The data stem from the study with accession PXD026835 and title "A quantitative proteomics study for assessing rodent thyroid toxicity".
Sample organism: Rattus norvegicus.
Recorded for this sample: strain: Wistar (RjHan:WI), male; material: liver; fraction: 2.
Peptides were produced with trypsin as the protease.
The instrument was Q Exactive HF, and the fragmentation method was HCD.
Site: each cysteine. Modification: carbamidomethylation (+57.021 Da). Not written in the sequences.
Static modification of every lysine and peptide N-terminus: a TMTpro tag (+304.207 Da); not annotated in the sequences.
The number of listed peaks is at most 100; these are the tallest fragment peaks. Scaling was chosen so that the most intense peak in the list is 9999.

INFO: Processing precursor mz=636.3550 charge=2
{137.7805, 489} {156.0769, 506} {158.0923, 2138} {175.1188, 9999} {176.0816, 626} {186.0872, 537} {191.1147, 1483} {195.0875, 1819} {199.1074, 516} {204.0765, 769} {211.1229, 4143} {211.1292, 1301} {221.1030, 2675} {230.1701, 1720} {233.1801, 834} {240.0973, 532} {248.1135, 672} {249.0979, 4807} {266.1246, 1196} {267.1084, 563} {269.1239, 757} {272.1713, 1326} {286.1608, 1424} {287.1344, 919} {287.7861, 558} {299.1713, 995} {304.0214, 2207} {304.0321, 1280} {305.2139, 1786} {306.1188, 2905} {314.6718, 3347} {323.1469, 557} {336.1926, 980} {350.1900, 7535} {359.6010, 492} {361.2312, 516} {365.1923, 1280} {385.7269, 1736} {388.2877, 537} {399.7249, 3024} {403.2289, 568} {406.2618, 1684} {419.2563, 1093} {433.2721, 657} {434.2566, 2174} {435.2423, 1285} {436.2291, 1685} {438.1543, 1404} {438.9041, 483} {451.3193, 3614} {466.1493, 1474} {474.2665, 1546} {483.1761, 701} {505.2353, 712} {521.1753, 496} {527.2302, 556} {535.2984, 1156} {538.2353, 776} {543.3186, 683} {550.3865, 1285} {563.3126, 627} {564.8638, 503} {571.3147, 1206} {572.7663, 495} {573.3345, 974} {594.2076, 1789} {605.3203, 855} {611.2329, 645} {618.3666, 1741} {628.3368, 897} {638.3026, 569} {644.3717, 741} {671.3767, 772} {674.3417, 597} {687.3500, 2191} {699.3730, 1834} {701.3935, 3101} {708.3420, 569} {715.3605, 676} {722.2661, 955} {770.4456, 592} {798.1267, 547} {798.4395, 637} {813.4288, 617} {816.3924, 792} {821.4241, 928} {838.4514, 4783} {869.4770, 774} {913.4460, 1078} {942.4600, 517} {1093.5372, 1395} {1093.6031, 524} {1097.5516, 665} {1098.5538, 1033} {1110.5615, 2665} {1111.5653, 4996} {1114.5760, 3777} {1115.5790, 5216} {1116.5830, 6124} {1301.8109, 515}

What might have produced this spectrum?
EHGAVAVER
Probability: 0.99

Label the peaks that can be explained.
{"175.1188": "y1", "403.2289": "y3", "474.2665": "y4", "573.3345": "y5", "644.3717": "y6", "701.3935": "y7", "838.4514": "y8", "434.2566": "b1", "571.3147": "b2", "628.3368": "b3", "699.3730": "b4", "350.1900": "b4^2", "798.4395": "b5", "399.7249": "b5^2", "869.4770": "b6", "435.2423": "b6^2", "158.0923": "y1-NH3", "287.1344": "y2-NH3", "821.4241": "y8-NH3", "406.2618": "a1", "543.3186": "a2", "671.3767": "a4", "770.4456": "a5", "266.1246": "int HGA", "299.1713": "int GAVA", "365.1923": "int HGAV", "305.2139": "tag ion"}

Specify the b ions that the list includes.
b1, b2, b3, b4, b5 and b6.

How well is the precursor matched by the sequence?
m/z calculated: 636.3550. Resulting error: 0.0 ppm.